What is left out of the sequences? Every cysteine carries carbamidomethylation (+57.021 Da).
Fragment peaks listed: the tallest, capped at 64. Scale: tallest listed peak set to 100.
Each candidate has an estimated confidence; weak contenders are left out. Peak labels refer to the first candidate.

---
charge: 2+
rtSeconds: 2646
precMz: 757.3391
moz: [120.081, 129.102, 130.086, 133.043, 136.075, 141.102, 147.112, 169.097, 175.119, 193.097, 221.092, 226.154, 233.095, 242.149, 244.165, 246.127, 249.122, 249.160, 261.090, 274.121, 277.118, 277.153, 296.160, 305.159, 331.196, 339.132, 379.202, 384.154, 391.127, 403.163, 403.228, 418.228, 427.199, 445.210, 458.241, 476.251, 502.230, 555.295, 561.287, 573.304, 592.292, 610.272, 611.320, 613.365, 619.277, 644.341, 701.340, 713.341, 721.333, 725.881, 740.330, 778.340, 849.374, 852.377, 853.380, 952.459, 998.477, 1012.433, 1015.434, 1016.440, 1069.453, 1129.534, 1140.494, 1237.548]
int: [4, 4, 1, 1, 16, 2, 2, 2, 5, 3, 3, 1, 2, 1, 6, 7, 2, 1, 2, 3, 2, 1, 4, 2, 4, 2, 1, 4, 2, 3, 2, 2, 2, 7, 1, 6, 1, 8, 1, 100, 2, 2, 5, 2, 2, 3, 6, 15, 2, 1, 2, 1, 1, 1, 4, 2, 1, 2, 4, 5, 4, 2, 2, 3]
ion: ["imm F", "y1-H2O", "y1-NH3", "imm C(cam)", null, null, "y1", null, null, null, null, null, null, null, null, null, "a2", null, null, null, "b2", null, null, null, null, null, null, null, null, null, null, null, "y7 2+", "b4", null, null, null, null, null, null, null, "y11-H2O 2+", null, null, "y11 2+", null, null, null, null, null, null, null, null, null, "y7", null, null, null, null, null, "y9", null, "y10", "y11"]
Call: FEPATDWSSCSVK 90%
Modifications: only the fixed ones; Chemical formula: C66H96N16O23S; Share of listed intensity explained: 14%; Source protein: Zinc metalloproteinase-disintegrin-like atrase-A (LOC116298665, A0A6P8I559); Position in protein: 384-396

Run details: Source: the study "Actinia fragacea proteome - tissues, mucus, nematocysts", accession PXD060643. The sample under study is from Actinia fragacea. Sample conditions: material: nematocysts; extract: SDT buffer protein extract, trypsin digest. Enzyme: trypsin. Acquisition instrument: Q Exactive HF.